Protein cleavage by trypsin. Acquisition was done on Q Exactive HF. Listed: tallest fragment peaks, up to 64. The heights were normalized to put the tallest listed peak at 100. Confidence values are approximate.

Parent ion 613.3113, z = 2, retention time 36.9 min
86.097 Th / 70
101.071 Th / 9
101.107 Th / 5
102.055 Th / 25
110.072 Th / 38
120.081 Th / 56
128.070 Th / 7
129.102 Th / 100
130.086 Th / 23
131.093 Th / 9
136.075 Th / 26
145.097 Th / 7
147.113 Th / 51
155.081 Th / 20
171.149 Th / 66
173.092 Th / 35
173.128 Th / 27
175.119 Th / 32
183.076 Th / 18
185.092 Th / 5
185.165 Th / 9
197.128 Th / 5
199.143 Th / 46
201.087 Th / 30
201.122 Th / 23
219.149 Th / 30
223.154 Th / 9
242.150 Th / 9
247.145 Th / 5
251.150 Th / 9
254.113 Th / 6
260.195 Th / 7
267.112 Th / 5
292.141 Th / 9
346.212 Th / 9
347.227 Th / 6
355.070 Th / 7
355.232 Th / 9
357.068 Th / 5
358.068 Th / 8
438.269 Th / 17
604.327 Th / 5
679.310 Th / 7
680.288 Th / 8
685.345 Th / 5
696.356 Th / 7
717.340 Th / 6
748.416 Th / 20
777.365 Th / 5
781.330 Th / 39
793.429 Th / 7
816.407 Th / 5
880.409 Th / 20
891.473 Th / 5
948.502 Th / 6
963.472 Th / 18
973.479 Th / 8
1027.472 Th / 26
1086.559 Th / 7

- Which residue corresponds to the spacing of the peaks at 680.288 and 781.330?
  The gap comes to 101.042. The residue that fits is threonine (T), residue mass 101.048.

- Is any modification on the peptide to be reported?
  Yes, the following: oxidation on M8.

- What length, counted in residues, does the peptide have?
  Number of residues: 10.

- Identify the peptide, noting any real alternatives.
  VVFVTEQM[Oxidation]EK
How sure: near certain, 99%

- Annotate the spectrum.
  immonium Q 101.071
immonium K 101.107
immonium E 102.055
immonium F 120.081
y(1)-H2O+ 129.102
y(1)-NH3+ 130.086
y(1)+ 147.113
a(2)+ 171.149
b(2)+ 199.143
b(3)+ 346.212
y(5)+ 680.288
y(6)-CH4SO+ 717.340
y(6)+ 781.330
y(7)-CH4SO+ 816.407
y(7)+ 880.409
y(8)-CH4SO+ 963.472
y(8)+ 1027.472

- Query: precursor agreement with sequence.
  Expected m/z 613.3103; deviation +1.6 ppm.

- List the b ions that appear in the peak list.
  b2 and b3.

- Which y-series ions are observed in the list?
  y1, y5, y6, y7 and y8.

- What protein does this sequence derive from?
  Prefoldin subunit 5 (100116199, A0A7M7LK25), residues 117 to 126.